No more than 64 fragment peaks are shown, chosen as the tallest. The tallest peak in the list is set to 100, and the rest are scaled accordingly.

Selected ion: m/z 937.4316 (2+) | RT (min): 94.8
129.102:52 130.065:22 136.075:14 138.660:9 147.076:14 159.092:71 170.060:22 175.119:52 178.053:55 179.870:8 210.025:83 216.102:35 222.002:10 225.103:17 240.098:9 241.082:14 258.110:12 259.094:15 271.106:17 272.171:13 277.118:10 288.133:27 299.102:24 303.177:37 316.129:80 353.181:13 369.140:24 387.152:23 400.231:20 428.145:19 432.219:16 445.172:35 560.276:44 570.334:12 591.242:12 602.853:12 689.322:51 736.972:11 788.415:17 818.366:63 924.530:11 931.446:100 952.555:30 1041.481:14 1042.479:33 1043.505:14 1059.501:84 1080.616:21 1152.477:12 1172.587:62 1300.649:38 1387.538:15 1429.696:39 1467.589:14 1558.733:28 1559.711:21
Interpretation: WEEEQLQLEEQEQR
Probability: 99%
Modifications: none
Error: -0.2 ppm
Cleavages seen: 12 of 13
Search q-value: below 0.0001
From protein: Trichohyalin (TCHH, Q07283)
Position in protein: 1823-1836
Species: Homo sapiens
Neutral mass: 1872.849 Da
Peak labels: 159.092 W immonium | 175.119 y1 | 240.098 int(EQ-18) | 241.082 int(EE-18) | 258.110 int(EQ) | 259.094 int(EE) | 288.133 a2 | 303.177 y2 | 316.129 b2 | 369.140 int(EEQ-18) | 387.152 int(EEQ) | 432.219 y3 | 445.172 b3 | 560.276 y4 | 689.322 y5 | 818.366 y6 | 931.446 y7 | 1042.479 y8-17 | 1059.501 y8 | 1172.587 y9 | 1300.649 y10 | 1429.696 y11 | 1558.733 y12

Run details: organism=Homo sapiens. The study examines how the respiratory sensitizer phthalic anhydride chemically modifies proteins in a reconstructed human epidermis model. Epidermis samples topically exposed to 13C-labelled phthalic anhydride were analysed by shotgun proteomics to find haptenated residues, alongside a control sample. Experimental condition: material: reconstructed human epidermis; treatment: phthalic anhydride (13C). The enzyme used for digestion was trypsin. Spectrometer: Q Exactive HF.